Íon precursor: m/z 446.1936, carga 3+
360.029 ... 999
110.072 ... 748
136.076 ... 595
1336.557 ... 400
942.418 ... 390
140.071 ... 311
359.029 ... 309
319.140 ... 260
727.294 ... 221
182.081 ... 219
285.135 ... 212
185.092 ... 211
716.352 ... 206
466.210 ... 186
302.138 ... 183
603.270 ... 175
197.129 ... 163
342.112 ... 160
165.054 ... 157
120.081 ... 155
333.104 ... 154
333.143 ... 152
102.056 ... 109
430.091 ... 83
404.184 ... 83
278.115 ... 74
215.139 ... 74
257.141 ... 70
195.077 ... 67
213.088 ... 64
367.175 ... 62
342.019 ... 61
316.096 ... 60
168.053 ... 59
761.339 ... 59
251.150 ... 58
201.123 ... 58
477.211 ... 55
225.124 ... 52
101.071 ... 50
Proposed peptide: ETM(+15.99)QDIHFHY
Assignment confidence: secure
Calculated monoisotopic mass: 1335.5554 Da
Explained intensity: 53%
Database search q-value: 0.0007
Species: Homo sapiens
Order taken from the database: E1-D5
Interpreted peaks: 110.07 = H immonium; 136.08 = Y immonium; 1336.56 = p; 942.42 = y7-NH3; 319.14 = y2; 182.08 = y1; 285.14 = HF internal; 716.35 = y5; 466.21 = y3; 302.14 = y4++; 603.27 = y4; 120.08 = F immonium; 102.06 = a1; 257.14 = HF-CO internal; 213.09 = b2-H2O; 251.15 = IH internal; 101.07 = Q immonium

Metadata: The biological material was derived from Homo sapiens. Conditions of this sample: extract: MHC class I immunoprecipitated peptides. Data were acquired on peptides that had not been treated with a protease. The instrument used was orbitrap.